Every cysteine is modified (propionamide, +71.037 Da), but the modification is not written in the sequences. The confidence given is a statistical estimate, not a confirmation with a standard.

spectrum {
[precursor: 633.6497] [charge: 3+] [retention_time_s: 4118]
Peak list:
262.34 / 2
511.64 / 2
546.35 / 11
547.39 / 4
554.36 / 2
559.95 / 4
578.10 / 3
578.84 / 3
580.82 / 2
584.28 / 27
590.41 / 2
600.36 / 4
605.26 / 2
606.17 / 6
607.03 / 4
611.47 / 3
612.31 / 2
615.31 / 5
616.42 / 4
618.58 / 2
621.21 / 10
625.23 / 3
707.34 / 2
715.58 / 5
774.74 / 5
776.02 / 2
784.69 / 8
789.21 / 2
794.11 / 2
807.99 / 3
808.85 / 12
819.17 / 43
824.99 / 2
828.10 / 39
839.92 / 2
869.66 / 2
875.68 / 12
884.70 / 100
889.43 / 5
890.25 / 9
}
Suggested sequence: KHISQISVAEDDDESLL [75%]
Measured neutral mass: 1897.927 Da
Annotation: b16²⁺ 884.70; b15-H2O²⁺ 819.17; b15²⁺ 828.10; b16-H2O³⁺ or b16-NH3³⁺ 584.28; b15-H2O³⁺ 546.35; b6 707.34

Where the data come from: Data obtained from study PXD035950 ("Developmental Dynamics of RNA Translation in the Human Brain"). The specimen is from Homo sapiens. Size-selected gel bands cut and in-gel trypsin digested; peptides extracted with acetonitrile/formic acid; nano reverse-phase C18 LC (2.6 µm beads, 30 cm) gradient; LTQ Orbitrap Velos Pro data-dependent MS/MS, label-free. The sample: material: neurons. Proteolysis was carried out with trypsin. Note that the data were acquired on LTQ Orbitrap Velos with CID fragmentation. MS2 resolution: low (0.5 m/z tolerance).